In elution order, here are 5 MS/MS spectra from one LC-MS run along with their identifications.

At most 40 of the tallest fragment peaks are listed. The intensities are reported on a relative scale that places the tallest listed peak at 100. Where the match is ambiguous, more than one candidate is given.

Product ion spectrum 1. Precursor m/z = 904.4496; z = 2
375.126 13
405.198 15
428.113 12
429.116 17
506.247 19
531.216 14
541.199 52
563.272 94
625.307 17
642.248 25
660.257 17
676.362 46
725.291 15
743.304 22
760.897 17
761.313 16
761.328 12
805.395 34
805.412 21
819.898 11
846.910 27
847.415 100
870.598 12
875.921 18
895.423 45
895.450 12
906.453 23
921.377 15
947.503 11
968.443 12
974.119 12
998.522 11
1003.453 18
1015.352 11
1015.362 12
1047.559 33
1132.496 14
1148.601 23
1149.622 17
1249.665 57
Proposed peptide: DGDGTITTK[GG]ELGTVMR
Estimated probability: 0.90
Modified residues: a diglycine remnant of ubiquitin on K9
Elemental formula: C73H126N22O29S
Measured neutral mass: 1806.885 Da
Annotation: y5 (563.27), y6 (676.36), y7 (805.41), y8 (1047.56), y9 (1148.60), y10 (1249.67), y10^2+ (625.31), y13^2+ (760.90), y15^2+ (846.91), b7 (660.26), b8 (761.33), b9 (1003.45), b10 (1132.50), b6-H2O (541.20), b7-H2O (642.25), b8-H2O (743.30), precursor-H2O^2+ (895.45), y9 isotope (1149.62)

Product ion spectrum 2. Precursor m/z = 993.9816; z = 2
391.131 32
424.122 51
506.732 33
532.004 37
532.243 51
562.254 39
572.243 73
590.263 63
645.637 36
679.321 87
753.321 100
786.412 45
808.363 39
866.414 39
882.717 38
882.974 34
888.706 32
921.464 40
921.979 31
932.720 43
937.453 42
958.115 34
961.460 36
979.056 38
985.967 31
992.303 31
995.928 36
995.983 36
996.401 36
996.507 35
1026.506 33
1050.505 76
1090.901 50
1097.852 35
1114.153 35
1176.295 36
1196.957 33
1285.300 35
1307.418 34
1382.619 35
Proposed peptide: SSQSSLYLAELEFENAAK
Estimated probability: 0.90
Modified residues: none
Elemental formula: C87H135N21O32
Measured neutral mass: 1985.949 Da
Annotation: y5 (532.24), y6 (679.32), y7 (808.36), y8 (921.46), y9 (1050.51), b6 (590.26), b7 (753.32), b8 (866.41), b9 (937.45), b6-H2O (572.24)

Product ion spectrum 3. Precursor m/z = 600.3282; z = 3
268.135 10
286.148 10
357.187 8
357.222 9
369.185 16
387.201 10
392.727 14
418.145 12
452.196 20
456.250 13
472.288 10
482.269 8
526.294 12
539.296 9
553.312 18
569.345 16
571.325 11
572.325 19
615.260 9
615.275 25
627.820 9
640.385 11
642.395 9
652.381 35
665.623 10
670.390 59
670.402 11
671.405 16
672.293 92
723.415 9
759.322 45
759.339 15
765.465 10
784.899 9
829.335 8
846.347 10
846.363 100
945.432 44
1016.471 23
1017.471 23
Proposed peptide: TIATLAVIAVSSGYYNR
Estimated probability: 0.99
Modified residues: none
Elemental formula: C81H131N21O25
Measured neutral mass: 1797.963 Da
Annotation: y4 (615.28), y5 (672.29), y6 (759.34), y7 (846.36), y8 (945.43), y9 (1016.47), b6 (571.33), b7 (670.40), y7-NH3 (829.34), b6-H2O (553.31), b7-H2O (652.38), b8-H2O (765.47), y9 isotope (1017.47)

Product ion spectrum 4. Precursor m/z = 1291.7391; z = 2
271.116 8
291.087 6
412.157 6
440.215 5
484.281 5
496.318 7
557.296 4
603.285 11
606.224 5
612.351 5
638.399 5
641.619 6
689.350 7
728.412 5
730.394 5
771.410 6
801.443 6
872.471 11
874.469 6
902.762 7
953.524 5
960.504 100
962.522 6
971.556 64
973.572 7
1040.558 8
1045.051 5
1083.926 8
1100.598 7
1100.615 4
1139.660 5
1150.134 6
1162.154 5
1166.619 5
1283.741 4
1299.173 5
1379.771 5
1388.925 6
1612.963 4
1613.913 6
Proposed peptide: LLGVLSM[Oxidation]AAVPAGLITVPFIENVNK
Estimated probability: 0.90
Modified residues: oxidation on M7
Elemental formula: C119H200N28O33S
Measured neutral mass: 2581.464 Da
Annotation: y5 (603.29), y8 (960.50), y21^2+ (1100.60), y22^2+ (1150.13), b7 (730.39), b8 (801.44), b9 (872.47), b10 (971.56), b12 (1139.66), b10-H2O (953.52)

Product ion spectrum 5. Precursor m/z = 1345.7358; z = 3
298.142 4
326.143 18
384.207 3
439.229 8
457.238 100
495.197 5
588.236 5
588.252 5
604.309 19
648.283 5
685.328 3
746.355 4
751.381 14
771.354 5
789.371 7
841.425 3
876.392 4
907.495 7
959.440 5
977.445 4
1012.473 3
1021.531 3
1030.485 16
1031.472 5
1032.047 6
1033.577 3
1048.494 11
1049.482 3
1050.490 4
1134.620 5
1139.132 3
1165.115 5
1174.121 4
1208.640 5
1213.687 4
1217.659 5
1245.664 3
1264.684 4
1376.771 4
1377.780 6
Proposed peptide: YFTTYLSTAPVVAVLWFTLTASLLIEINRFFPDIL
Estimated probability: 0.90
Modified residues: none
Elemental formula: C198H296N40O50
Measured neutral mass: 4034.186 Da
Annotation: y6 (751.38), y7 (907.50), y8 (1021.53), y9 (1134.62), y11 (1376.77), b6 (789.37), b7 (876.39), b8 (977.45), b9 (1048.49), y10-H2O (1245.66), b6-H2O (771.35), b8-H2O (959.44), b9-H2O (1030.49), b9-H2O isotope (1031.47), b9 isotope (1049.48), y11 isotope (1377.78)

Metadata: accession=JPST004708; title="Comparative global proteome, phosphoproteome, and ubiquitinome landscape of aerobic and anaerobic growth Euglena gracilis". Sample from Euglena gracilis. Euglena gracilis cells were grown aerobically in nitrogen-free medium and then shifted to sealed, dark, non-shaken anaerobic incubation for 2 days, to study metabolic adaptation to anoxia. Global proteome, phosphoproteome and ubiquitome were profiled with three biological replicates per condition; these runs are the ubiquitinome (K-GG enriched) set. Conditions of this sample: strain: NIES-48; material: cells; treatment: aerobic; medium: nitrogen-free modified Cramer-Myers medium pH 3.5; extract: K-epsilon-GG ubiquitin remnant peptide enrichment; method: timsTOF HT, 60 min gradient, DDA. The peptides come from proteins digested with trypsin.